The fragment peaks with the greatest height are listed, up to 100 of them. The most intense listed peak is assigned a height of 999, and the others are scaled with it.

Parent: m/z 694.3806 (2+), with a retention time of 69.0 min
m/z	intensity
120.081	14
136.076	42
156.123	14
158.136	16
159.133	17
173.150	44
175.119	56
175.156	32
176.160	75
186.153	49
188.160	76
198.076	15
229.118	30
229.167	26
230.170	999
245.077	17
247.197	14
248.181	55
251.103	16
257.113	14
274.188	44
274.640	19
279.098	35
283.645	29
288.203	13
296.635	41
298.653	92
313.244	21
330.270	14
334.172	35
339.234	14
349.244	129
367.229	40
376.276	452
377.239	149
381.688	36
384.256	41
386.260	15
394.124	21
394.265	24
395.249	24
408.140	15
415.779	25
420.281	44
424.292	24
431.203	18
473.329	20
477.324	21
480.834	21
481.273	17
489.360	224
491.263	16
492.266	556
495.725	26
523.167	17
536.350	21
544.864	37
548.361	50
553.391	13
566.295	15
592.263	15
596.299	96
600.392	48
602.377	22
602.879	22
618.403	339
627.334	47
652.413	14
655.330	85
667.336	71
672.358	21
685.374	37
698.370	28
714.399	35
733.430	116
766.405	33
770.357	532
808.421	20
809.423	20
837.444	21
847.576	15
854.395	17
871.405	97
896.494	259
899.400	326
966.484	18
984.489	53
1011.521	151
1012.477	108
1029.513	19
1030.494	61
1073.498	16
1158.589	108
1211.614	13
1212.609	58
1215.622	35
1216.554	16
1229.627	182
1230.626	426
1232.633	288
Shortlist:
1. [+229.1629]-FDYDELK[+229.1629]	firm, 99%
PTMs: a TMT 6/10/11-plex tag on the N-terminus and a TMT 6/10/11-plex tag on K7
Share of listed intensity explained: 61%
Backbone bonds with an ion: 6 of 6
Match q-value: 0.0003
Neutral mass: 1386.747 Da
Stretches of unproven order: none
Fragment matches: Imm-F (120.08), Imm-Y (136.08), intact tag (230.17), internal DE (245.08), internal DY-CO (251.10), internal DY (279.10), a1 (349.24), y1 (376.28), b1 (377.24), internal DYD (394.12), internal YDE (408.14), y2 (489.36), b2 (492.27), internal DYDE (523.17), y3-H2O (600.39), y3 (618.40), a3 (627.33), b3 (655.33), p-H2O 2+ (685.37), y4 (733.43), b4 (770.36), a5 (871.41), y5 (896.49), b5 (899.40), a6 (984.49), y6 (1011.52), b6 (1012.48)

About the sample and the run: The sample analysed here came from Drosophila melanogaster. Sample details: run type: fraction series; strain: w1118; material: thorax (skeletal muscle), male; mixed conditions: age 1 week and 8 weeks; fraction: 13. Proteins were digested with trypsin. Instrument and fragmentation method: Orbitrap Fusion, HCD.